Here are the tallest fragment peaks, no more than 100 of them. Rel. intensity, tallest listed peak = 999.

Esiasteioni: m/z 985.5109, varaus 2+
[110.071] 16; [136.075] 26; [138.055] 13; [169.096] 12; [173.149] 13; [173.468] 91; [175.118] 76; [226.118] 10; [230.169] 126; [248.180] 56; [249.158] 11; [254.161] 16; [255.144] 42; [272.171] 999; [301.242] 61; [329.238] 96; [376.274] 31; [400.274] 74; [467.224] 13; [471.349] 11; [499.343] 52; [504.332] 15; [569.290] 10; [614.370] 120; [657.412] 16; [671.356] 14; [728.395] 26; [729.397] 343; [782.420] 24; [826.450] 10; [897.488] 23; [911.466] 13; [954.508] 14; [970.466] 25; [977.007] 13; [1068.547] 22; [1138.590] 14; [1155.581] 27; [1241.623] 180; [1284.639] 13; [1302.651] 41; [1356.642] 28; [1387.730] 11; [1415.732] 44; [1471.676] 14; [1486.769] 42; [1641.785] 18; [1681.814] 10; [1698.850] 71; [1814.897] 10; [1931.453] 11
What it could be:
#1 [TMT6plex]-VAVDDPAGNSFIAPDPR (confidence 99%)
PTMs: a TMT 6/10/11-plex tag on the N-terminus
Theoretical neutral mass: 1969.0108 Da
Precursor mass error: -1.8 ppm
Intensity explained: 85%
Backbone bonds with an ion: 15 of 16
From protein: Zinc finger domain-containing protein (CTHT_0005220, G0RY32)
Protein's organism: Chaetomium thermophilum
Precursor neutral mass: 1969.007 Da
Fragment matches:
  169.096 int PA
  175.118 y1
  226.118 int PAG
  230.169 cleaved tag
  254.161 y2-H2O
  255.144 y2-NH3
  272.171 y2
  301.242 a1
  329.238 b1
  400.274 b2
  467.224 y4-NH3
  471.349 a3
  499.343 b3
  614.370 b4
  729.397 b5
  826.450 b6
  897.488 b7
  954.508 b8
  1068.547 b9
  1155.581 b10
  1241.623 y12
  1284.639 b11-H2O
  1302.651 b11
  1356.642 y13
  1387.730 a12
  1415.732 b12
  1471.676 y14
  1486.769 b13
  1641.785 y16
  1681.814 b15-NH3
  1698.850 b15

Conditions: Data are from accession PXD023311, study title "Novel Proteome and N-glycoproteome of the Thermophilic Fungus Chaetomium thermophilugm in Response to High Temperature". This one is from Thermochaetoides thermophila. Recorded for this sample: strain: CGMCC 3.17990; material: mycelium; medium: CCM medium; time: 3 days growth; temperature: 30, 50 and 55 °C mixed in one TMT set; fraction: 9. Protein digestion was performed with trypsin. Spectra from Q Exactive Plus, fragmentation method HCD.